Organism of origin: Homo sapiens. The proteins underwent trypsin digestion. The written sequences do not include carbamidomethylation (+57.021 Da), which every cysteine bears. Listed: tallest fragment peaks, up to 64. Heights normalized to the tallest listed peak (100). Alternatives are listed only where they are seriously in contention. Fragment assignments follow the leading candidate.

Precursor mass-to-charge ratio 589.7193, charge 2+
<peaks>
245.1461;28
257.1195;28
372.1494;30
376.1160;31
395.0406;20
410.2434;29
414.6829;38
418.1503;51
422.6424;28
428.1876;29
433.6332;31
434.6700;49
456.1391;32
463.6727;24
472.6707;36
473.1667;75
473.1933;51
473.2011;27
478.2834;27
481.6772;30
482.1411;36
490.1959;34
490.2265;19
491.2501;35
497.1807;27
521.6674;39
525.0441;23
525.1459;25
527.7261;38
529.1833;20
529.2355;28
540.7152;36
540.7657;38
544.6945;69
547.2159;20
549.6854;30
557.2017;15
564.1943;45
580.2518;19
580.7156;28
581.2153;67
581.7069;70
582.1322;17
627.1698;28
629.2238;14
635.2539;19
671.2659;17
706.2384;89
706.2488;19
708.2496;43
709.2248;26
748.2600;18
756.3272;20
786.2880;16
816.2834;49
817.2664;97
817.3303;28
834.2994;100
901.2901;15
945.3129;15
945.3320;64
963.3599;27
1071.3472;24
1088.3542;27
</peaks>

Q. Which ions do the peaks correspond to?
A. y2 418.1503, y4 706.2384, y5 834.2994, b4 473.2011, y3-NH3 529.1833, y5-NH3 817.2664, y6-NH3 945.3320, y6-NH3²⁺ 473.1667, precursor-H2O²⁺ 580.7156

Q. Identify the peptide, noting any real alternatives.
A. TDQQCQY(ph)R (99%)

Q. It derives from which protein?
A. Myb-related protein B (MYBL2, P10244), residues 65 to 72.

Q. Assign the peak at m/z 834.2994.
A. Peak m/z 834.2994 -> y5: the last 5 residues (QCQYR), charge 1+.